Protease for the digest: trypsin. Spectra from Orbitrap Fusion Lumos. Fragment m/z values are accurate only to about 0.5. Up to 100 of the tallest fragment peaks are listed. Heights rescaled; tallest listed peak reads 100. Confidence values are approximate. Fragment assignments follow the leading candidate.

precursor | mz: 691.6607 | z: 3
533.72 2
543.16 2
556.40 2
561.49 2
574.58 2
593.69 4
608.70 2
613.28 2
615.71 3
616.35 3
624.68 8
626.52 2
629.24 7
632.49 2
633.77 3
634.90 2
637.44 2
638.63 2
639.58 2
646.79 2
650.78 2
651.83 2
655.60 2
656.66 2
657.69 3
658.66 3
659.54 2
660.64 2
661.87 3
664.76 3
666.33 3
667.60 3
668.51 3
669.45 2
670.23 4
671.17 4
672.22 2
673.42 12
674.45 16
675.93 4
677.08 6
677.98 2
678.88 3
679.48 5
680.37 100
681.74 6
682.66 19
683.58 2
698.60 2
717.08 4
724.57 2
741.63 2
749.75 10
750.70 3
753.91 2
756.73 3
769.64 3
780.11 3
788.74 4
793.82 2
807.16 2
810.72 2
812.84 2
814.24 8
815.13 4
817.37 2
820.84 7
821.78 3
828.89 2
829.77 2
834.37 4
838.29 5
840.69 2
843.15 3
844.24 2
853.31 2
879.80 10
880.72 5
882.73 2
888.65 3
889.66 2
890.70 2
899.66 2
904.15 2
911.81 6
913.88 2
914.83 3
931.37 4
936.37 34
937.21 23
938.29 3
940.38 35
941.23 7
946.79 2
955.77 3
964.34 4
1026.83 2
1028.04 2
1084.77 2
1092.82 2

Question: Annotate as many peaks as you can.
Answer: 940.38 -> y17^2

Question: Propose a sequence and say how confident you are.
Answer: GHGFVQFDTEDAAHTAIEK
P(correct): 99%
Next best: nothing close

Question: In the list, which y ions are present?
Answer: y17.

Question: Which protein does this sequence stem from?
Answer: Polyadenylate-binding protein (SELMODRAFT_269256, D8SVF1), residues 144 to 162.

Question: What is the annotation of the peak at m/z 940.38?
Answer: m/z 940.38, ion y17^2, the last 17 residues (GFVQFDTEDAAHTAIEK), charge 2+.